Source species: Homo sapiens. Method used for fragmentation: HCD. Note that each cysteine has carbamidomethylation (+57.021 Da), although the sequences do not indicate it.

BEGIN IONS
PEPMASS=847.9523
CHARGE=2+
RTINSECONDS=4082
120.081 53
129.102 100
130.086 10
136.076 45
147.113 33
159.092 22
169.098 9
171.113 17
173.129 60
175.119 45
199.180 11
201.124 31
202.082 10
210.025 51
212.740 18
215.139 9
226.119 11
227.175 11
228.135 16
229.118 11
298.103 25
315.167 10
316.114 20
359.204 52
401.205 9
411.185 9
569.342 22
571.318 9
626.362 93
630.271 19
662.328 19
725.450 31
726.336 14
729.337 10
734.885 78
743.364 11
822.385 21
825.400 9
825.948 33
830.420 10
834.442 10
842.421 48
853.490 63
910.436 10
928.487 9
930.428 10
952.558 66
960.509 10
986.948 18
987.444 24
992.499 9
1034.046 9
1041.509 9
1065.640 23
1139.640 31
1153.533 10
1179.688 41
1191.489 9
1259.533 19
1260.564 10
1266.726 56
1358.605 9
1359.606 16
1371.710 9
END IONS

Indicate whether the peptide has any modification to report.
None.

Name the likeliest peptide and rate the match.
EADISNLVQVGPLPSR [probable]

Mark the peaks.
175.119 (y1 +R); 359.204 (y3 +PS); 569.342 (y5 +PL); 626.362 (y6 +G); 853.490 (y8 +QV); 952.558 (y9 +V); 1065.640 (y10 +L); 1179.688 (y11 +N); 1266.726 (y12 +S); 316.114 (b3 +EAD); 630.271 (b6 +ISN); 743.364 (b7 +L); 842.421 (b8 +V); 298.103 (b3-H2O); 411.185 (b4-H2O); 726.336 (b7-NH3); 825.400 (b8-NH3); 315.167 (int ISN)

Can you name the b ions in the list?
b3, b6, b7 and b8.

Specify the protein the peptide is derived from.
Beta-glucuronidase (GUSB, P08236), residues 150 to 165.

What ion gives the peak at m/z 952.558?
At m/z 952.558 the ion is y9, which denotes the last 9 residues (VQVGPLPSR), charge 1+.

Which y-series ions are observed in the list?
y1, y3, y5, y6, y8, y9, y10, y11 and y12.